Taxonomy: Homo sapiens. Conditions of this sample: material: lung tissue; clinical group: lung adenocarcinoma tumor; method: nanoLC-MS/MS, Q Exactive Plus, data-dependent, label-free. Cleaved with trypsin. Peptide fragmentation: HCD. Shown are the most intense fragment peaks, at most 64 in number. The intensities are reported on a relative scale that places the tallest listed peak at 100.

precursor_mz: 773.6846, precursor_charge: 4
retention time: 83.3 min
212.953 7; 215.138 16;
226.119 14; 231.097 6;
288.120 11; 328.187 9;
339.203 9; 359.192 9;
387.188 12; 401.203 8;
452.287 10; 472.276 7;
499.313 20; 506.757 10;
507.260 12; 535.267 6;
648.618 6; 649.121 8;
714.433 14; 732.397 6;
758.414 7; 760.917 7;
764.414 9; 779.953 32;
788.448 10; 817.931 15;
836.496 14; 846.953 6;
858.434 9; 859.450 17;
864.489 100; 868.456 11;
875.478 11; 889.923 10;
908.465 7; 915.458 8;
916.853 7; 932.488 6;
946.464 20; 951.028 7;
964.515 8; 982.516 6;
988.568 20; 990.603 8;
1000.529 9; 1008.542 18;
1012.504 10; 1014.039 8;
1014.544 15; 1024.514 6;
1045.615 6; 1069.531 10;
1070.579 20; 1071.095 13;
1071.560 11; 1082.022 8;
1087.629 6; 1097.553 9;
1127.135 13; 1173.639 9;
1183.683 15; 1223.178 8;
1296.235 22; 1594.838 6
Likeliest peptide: ITEGVPQLLIVLTADRSGDDVRNPSVVVK with an M+1 precursor [fairly confident]
PTMs: none; Calculated mass: 3089.7085 Da; Protein: Collagen alpha-3(VI) chain (COL6A3, P12111); Residues: 1128-1156; Precursor neutral mass: 3090.709 Da (M+1 peak)
Labelled peaks: 215.138 is b_2 | 288.120 is int. TEG | 339.203 is int. PQL | 387.188 is int. TEGV | 401.203 is b_4 | 452.287 is int. PQLL | 499.313 is y_9++ | 764.414 is y_14++ | 864.489 is y_24+++ | 964.515 is y_18++ | 1014.039 is y_19++ | 1014.544 is y_19++ isotope | 1070.579 is y_20++ | 1127.135 is y_21++ | 1183.683 is y_22++ | 1223.178 is b_23-H2O++ | 1296.235 is y_24++